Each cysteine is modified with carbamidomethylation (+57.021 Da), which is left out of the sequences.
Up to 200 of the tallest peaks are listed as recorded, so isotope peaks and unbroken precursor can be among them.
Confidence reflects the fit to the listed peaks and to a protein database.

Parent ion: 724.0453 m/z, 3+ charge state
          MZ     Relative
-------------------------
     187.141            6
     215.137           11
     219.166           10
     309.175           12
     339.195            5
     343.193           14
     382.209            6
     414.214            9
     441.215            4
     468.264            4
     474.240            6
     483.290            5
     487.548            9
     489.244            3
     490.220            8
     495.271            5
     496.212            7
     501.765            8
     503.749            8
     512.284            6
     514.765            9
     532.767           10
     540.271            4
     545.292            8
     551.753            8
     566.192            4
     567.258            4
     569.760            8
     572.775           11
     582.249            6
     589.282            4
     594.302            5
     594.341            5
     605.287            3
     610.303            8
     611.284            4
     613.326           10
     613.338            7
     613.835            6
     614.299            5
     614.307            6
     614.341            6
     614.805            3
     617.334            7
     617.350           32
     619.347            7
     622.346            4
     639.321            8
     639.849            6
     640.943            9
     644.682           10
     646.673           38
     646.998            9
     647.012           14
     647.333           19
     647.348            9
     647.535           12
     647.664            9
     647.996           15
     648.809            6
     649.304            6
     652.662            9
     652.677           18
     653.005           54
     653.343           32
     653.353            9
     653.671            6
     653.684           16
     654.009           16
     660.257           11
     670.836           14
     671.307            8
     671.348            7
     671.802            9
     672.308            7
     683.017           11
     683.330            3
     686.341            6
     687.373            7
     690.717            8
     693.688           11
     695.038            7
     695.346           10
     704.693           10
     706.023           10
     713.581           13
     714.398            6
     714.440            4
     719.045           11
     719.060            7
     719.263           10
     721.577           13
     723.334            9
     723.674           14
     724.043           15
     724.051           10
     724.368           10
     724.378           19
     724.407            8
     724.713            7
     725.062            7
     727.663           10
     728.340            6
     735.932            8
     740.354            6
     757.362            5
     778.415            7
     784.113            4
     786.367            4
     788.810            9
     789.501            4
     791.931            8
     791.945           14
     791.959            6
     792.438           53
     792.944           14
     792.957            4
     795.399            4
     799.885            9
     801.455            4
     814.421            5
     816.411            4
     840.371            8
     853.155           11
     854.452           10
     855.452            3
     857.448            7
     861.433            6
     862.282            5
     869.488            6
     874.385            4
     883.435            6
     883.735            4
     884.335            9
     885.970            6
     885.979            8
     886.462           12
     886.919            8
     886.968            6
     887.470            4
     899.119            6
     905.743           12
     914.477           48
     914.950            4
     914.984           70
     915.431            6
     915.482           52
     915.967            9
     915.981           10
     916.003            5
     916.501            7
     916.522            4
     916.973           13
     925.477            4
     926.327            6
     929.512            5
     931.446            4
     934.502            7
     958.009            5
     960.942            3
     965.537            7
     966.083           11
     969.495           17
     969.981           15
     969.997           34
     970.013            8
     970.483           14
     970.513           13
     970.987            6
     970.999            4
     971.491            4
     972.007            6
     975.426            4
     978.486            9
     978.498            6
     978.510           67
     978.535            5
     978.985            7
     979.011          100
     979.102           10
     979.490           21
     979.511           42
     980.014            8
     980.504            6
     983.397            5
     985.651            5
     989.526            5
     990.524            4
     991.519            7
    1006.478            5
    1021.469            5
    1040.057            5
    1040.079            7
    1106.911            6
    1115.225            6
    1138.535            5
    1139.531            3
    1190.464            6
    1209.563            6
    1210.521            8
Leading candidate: TIQGGMPIFHVGMAIPMITR 0.90
Mods: none
Calculated monoisotopic mass: 2169.1261 Da
Mass error: -5.5 ppm
Intensity explained: 29%
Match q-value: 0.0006
Species: Candidatus Lokiarchaeum
Observed mass: 2169.114 Da
Interpreted peaks: 187.141 = a2 | 215.137 = b2 | 309.175 = y5 2+ | 343.193 = b3 | 382.209 = b4-H2O | 495.271 = y9 2+ | 532.767 = b10-H2O 2+ | 594.341 = int(PIFHV) | 613.326 = y11 2+ | 617.350 = y5 | 724.051 = prec 3+ | 791.931 = y14 2+ | 801.455 = y7 | 857.448 = y15 2+ | 885.979 = y16 2+ | 914.477 = y17 2+ | 914.984 = y17 2+ M+1 | 915.482 = y17 2+ M+2 | 915.981 = y17 2+ M+3 | 969.495 = y18-H2O 2+ | 969.997 = y18-NH3 2+ | 978.510 = y18 2+ | 979.011 = y18 2+ M+1 | 979.511 = y18 2+ M+2 | 980.014 = y18 2+ M+3 | 989.526 = y9 | 990.524 = y9 M+1

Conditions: Sample from Candidatus Lokiarchaeum ossiferum. Sample details: material: formaldehyde-crosslinked cell lysate; treatment: IgG beads (control); extract: immunoprecipitation, on-bead digest. The proteins had been digested by trypsin. MS instrument: timsTOF HT.